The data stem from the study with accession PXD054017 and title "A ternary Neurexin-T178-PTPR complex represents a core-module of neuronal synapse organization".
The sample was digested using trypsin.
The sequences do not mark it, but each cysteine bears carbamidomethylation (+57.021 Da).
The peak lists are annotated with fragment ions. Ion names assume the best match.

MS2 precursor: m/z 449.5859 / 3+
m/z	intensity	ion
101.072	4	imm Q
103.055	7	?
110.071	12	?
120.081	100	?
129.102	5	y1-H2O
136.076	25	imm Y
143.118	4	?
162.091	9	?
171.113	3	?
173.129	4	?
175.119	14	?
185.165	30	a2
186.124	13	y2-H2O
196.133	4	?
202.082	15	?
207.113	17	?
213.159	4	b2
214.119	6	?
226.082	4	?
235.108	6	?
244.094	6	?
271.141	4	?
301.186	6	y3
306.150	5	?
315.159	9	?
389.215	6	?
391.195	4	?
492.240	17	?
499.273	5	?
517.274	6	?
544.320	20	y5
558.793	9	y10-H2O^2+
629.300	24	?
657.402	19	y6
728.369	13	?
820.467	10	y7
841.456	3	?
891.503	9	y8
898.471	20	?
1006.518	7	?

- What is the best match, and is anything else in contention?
  LVQDAYLSRPGK (near certain)
Probably mixed in: FSNVGLVHTSER (3+, m/z 449.23): y1 175.119 | b2 235.108 | y3 391.195 | y4 492.240 | y5 629.300 | y6 728.369 | y7 841.456 | y8 898.471